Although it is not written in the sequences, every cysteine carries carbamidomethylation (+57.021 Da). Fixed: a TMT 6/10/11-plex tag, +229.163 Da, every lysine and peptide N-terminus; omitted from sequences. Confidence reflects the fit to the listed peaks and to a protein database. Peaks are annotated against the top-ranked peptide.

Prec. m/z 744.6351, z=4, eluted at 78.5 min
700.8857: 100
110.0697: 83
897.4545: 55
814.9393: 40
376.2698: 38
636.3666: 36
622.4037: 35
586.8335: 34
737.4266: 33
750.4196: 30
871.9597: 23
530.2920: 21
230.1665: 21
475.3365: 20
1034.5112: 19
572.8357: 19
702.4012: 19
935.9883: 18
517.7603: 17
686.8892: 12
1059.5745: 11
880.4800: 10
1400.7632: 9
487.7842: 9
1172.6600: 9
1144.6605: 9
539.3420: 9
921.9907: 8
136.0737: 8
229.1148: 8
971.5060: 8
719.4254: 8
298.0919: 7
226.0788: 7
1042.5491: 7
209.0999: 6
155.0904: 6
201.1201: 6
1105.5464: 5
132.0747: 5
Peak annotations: 110.0697 [imm H], 136.0737 [imm Y], 201.1201 [internal-VE-CO], 209.0999 [internal-AH], 229.1148 [internal-VE], 230.1665 [intact tag], 298.0919 [internal-HC], 376.2698 [y1], 475.3365 [y2], 517.7603 [y6++], 530.2920 [b7++], 539.3420 [b3-NH3], 586.8335 [b8++], 622.4037 [y3], 636.3666 [b9++], 700.8857 [b10++], 702.4012 [b4-NH3], 719.4254 [b4], 737.4266 [y4], 750.4196 [b11++], 814.9393 [b12++], 871.9597 [b13++], 897.4545 [y5], 935.9883 [b14++], 971.5060 [b15++], 1034.5112 [y6], 1042.5491 [b7-NH3], 1059.5745 [b7], 1105.5464 [y7], 1144.6605 [a8], 1172.6600 [b8], 1400.7632 [b10]
Best hit: GRLYPWGIVEVENQAHCDFVK
Match confidence: firm, 99%
Alternatives: none in contention
Chemical formula: C130[13C]8H209N33[15N]2O36S | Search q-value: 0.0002 | Observed mass: 2974.511 Da | Residues whose order the peaks leave open: G1-Y4, P5-G7

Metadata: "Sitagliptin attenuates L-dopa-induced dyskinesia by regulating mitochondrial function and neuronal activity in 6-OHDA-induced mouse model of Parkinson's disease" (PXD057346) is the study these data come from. organism=Mus musculus. Experimental condition: run type: fraction series; material: striatum; mixed conditions: vehicle + L-dopa and sitagliptin + L-dopa; fraction: fraction 11. Digestion: trypsin. Fragmentation was carried out by HCD, with Orbitrap Exploris 240 as the instrument.